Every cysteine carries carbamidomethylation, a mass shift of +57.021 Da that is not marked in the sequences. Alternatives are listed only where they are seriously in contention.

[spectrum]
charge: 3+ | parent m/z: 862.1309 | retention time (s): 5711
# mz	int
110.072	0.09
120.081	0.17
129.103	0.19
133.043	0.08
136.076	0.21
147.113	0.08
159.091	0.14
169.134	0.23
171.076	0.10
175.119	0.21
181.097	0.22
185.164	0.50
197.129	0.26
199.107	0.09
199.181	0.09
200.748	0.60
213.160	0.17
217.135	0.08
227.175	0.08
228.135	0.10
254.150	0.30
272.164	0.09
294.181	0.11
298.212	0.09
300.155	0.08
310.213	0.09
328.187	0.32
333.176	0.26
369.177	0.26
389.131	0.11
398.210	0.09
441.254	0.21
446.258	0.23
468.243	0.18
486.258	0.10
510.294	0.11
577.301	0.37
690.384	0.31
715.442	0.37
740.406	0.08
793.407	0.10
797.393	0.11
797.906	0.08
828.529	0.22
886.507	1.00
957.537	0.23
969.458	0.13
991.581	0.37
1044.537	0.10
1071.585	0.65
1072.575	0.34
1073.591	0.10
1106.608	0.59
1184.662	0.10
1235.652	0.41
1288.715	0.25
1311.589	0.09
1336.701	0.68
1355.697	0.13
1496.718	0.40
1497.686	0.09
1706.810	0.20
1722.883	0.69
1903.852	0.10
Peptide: VIDASIMPTITSGNINAPVIMIGEK
How sure: 0.99
Theoretical neutral mass: 2583.3652 Da
Matched intensity: 35%
Bonds covered: 12 of 24
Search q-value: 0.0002
Observed mass: 2583.371 Da
Fragment ions: y1-H2O (129.103), y1 (147.113), a2 (185.164), b2 (213.160), internal-IDA (300.155), internal-PVI (310.213), b3 (328.187), y3 (333.176), internal-PVIM (441.254), y4 (446.258), b5-H2O (468.243), b5 (486.258), y5 (577.301), y6 (690.384), y8 (886.507), y9 (957.537), y10 (1071.585), y11 (1184.662)
Apparently also in the isolation window: MPCTEDYLSLILNR/2 at m/z 862.92, with y1 (175.119), b3 (389.131), y6 (715.442), y7 (828.529), y11 (1336.701)

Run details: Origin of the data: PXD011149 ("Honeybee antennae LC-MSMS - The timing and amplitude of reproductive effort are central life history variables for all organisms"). Taxon: Apis mellifera. Proteolysis was carried out with trypsin. The measurements were made on Q Exactive.